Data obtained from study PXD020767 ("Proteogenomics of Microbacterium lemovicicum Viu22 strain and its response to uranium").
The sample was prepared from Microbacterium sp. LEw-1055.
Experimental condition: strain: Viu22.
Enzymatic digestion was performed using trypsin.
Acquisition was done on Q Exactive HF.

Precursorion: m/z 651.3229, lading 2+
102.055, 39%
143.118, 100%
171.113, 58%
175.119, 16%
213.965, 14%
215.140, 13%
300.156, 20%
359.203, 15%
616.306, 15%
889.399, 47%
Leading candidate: GLEISADAADSPR (99%)
PTMs: none | Chemical formula: C53H88N16O22 | Monoisotopic mass: 1300.6259 Da | Precursor mass error: +4.1 ppm | Backbone bonds with an ion: 6 of 12 | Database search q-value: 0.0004 | Residues whose order the peaks leave open: G1-L2, S5-D7, A8-D10, S11-P12
Matched peaks:
- 175.12: y1 +R
- 359.20: y3 +SP
- 616.31: y6 +AAD
- 889.40: y9 +SAD
- 171.11: b2 +GL
- 300.16: b3 +E
- 143.12: a2
- 102.06: imm(E)